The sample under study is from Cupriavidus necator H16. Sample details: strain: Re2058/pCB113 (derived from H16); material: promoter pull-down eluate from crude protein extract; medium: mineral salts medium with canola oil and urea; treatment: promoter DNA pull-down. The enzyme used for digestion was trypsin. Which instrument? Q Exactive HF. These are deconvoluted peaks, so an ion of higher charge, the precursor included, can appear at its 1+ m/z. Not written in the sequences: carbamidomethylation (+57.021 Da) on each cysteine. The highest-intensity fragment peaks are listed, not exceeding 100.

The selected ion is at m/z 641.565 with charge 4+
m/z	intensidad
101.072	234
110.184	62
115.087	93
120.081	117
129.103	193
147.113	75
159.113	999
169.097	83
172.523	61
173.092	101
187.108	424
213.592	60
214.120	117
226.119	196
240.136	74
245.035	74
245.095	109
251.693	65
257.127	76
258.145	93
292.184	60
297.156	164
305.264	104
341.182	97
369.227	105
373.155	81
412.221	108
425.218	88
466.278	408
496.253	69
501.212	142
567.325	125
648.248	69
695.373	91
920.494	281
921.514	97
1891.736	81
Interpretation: SVATAPAQQAAPM(ox)QQM(ox)PQQTPPPR [good, 90%]
Elemental formula: C107H175N33O36S2; Bonds covered: 7 of 23; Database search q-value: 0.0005; Taxon: Cupriavidus necator; Neutral mass: 2562.231 Da; Order taken from the database: S1-V2, T4-M16, P22-R24
Peak identities: a2 at 159.113 | b2 at 187.108 | y4 at 466.278 | y8 at 920.494 | imm Q at 101.072 | PQ internal at 226.119 | PAQ internal at 297.156 | PM(ox)QQ internal at 501.212 | y5 at 567.325 | PM(ox) internal at 245.095 | y7++ at 412.221 | y3 at 369.227 | AT internal at 173.092 | b4-H2O at 341.182 | b3 at 258.145 | PAQQ internal at 425.218 | b2-H2O at 169.097 | PM(ox)Q internal at 373.155 | b3-H2O at 240.136 | PM(ox)QQM(ox) internal at 648.248 | PAQQA internal at 496.253